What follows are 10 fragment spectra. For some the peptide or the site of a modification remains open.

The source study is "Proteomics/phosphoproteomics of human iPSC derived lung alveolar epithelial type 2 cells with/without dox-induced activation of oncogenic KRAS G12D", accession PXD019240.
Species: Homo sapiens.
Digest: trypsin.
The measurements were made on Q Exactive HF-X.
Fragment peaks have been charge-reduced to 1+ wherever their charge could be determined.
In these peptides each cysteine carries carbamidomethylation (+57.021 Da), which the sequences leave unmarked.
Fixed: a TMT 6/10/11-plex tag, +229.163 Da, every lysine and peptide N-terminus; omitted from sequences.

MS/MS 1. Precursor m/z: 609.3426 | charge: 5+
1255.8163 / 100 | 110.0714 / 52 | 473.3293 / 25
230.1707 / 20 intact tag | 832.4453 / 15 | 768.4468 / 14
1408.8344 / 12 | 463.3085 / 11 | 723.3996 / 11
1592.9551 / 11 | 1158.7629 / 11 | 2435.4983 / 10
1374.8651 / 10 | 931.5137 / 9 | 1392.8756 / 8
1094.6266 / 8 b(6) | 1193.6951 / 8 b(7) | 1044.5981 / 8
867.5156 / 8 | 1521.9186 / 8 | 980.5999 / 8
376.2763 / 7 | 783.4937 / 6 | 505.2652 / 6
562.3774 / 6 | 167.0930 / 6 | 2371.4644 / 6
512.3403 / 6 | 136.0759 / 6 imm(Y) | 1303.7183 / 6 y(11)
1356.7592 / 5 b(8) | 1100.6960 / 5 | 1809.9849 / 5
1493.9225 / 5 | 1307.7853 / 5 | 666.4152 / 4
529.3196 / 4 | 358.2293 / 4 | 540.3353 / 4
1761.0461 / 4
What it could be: {"YGGETKVYVGNLGTGAGKGELER": "tentative"}

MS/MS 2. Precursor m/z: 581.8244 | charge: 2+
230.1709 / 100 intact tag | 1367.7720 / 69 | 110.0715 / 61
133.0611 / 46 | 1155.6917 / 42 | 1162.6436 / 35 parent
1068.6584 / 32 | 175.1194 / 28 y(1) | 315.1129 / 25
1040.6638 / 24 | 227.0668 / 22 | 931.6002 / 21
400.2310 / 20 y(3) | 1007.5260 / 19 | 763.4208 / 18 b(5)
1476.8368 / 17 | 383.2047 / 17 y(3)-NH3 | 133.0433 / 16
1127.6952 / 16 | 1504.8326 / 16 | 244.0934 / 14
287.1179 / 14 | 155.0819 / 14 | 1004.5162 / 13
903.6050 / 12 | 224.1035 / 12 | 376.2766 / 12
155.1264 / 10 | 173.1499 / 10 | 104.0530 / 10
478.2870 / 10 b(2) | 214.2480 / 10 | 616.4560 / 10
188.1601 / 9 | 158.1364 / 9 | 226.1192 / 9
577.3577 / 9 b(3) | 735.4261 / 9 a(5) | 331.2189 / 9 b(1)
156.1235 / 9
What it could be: {"TFVGEPQR": "good"}
Calculated mass: 1161.6345 Da

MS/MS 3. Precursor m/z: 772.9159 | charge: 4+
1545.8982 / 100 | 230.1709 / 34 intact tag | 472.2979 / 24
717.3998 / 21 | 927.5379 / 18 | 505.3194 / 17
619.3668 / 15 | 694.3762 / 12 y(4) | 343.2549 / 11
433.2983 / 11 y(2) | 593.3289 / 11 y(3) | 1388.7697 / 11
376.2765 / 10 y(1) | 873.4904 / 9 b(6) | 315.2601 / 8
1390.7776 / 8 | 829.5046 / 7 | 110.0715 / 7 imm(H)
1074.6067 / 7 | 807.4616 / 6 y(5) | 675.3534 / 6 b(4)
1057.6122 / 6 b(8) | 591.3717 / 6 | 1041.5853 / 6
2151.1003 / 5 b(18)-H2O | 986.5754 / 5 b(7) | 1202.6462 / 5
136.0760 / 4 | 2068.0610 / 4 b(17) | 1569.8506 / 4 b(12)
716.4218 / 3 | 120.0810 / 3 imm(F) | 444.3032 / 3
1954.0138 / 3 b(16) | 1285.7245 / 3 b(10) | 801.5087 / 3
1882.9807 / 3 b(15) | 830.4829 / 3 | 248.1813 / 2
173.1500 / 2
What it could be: {"TTNEVVLAVEFHPTDANTIITCGK": "firm"}
Calculated mass: 3087.6316 Da

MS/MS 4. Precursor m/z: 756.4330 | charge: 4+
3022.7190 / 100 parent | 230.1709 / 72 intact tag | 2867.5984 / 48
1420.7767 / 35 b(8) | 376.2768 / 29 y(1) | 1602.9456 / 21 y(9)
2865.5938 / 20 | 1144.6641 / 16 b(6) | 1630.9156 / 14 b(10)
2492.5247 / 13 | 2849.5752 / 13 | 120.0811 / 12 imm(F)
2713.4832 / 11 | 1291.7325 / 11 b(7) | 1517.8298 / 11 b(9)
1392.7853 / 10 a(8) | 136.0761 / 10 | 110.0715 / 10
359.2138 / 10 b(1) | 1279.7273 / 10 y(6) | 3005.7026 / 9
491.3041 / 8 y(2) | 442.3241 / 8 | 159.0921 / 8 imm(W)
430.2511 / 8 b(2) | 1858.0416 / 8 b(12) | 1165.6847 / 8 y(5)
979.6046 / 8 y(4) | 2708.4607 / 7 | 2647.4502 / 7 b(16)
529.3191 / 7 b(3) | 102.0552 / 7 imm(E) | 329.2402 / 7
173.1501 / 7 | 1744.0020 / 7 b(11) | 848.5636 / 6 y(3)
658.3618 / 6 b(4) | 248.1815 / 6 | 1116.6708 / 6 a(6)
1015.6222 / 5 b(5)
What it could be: {"EAVEKEFEPLLNWMKDK": "firm"}
Calculated mass: 3021.7021 Da

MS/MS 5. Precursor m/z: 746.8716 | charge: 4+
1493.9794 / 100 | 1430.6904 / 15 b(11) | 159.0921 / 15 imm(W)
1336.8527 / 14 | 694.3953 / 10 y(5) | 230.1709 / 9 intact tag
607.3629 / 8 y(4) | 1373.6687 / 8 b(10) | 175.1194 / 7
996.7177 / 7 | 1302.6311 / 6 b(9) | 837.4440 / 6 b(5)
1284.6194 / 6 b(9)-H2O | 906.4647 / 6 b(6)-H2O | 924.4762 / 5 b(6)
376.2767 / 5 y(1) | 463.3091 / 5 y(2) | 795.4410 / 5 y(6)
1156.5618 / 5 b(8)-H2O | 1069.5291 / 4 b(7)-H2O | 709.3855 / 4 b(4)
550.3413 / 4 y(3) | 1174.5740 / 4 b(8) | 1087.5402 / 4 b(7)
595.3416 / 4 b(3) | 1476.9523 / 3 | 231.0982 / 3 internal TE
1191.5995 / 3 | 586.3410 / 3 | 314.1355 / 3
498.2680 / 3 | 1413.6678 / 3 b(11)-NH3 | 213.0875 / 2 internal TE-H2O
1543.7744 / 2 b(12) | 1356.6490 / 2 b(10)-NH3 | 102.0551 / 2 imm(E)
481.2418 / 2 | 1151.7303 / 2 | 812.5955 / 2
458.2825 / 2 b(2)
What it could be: {"VEHNQSYSQAGITETEWTSGSSK": "firm"}
Calculated mass: 2983.4565 Da

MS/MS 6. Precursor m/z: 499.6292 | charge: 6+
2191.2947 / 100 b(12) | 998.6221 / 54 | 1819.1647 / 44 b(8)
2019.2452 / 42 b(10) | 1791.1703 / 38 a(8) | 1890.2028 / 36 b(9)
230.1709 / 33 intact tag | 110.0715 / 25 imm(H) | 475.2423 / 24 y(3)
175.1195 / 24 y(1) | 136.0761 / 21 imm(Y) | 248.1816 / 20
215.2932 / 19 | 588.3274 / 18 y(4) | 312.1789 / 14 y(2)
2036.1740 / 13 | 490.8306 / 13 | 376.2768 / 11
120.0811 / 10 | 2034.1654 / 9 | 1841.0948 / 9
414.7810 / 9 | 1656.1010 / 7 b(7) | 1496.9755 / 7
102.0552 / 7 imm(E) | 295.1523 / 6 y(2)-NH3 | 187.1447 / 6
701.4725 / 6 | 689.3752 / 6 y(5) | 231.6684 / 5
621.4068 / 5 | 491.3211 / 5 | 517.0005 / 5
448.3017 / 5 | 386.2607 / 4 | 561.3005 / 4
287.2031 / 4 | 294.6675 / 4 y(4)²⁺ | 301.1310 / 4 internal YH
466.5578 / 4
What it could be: {"KKPKAEGYAEGDLTLYHR": "firm"}
Calculated mass: 2991.7317 Da

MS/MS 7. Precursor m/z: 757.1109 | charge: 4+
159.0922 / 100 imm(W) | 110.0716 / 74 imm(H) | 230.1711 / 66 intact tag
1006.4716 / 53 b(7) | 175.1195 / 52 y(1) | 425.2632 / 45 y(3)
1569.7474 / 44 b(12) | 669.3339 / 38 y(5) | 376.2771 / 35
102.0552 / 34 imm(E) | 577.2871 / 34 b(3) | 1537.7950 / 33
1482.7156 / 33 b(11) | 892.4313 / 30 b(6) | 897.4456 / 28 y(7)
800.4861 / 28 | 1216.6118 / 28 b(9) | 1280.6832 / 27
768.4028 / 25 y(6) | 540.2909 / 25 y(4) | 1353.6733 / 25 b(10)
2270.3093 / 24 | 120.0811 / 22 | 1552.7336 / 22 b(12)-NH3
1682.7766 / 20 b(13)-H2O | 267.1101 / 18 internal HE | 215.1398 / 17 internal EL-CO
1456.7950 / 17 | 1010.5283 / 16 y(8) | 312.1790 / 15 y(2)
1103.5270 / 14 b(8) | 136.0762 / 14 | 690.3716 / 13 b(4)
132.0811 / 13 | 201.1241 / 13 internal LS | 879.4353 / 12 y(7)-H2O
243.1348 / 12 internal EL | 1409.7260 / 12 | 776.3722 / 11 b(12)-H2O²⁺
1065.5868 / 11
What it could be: {"MTDLSDNPIHESMWELEVEDLHR": "firm"}
Calculated mass: 3024.4160 Da

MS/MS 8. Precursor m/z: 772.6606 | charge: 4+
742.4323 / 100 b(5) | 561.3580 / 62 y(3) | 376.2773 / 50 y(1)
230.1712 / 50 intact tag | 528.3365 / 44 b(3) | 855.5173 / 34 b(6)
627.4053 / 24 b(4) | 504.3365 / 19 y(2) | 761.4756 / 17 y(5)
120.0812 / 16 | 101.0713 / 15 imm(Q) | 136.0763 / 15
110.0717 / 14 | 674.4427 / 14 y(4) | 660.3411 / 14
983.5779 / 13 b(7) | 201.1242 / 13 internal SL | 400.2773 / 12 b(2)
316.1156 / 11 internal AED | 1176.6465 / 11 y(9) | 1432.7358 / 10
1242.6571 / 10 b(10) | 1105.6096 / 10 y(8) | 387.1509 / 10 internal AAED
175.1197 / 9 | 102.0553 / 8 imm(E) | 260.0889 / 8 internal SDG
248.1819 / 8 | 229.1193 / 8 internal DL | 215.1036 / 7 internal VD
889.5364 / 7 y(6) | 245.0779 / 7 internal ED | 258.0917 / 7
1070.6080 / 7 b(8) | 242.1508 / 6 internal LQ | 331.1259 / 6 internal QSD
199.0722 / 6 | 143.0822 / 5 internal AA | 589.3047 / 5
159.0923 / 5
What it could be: {"GLQVDLQSDGAAAEDIVASEQSLGQK": "firm"}
Calculated mass: 3086.6137 Da

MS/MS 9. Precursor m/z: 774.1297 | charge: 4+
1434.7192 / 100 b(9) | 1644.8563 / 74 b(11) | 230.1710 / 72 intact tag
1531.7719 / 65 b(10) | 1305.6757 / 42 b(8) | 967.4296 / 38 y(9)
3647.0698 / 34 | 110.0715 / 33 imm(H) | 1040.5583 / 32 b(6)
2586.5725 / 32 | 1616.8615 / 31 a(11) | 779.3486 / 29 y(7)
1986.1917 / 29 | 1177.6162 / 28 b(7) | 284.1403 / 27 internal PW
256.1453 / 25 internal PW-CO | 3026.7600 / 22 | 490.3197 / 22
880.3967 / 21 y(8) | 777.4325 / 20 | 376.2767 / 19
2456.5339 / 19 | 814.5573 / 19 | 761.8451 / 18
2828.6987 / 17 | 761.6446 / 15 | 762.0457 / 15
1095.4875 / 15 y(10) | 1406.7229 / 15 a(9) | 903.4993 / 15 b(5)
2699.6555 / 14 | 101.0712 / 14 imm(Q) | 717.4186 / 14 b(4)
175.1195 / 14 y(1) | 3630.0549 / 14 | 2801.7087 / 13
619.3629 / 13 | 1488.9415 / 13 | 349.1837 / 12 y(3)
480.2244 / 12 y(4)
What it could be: {"CILTWHHQEPLPWAQSTGNQMSSR": "firm"}
Calculated mass: 3092.4912 Da

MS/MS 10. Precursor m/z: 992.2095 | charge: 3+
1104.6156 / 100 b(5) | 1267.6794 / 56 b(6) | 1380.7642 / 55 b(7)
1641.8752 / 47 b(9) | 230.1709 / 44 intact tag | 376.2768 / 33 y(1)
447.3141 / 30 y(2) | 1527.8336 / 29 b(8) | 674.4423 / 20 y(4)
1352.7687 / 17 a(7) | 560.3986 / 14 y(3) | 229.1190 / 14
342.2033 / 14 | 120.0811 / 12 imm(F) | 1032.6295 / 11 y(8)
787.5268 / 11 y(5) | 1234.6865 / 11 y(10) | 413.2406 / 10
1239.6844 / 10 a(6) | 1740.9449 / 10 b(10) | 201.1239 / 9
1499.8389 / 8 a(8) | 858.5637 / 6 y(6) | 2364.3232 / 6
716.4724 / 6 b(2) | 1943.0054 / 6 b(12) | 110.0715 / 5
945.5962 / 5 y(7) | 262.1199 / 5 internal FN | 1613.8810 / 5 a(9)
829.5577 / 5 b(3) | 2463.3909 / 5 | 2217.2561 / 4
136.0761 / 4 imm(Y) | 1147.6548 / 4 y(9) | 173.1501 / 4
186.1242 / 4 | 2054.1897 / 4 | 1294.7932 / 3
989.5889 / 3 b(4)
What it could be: {"EKICDYLFNVSDSSALNLAK": "firm"}
Calculated mass: 2973.6090 Da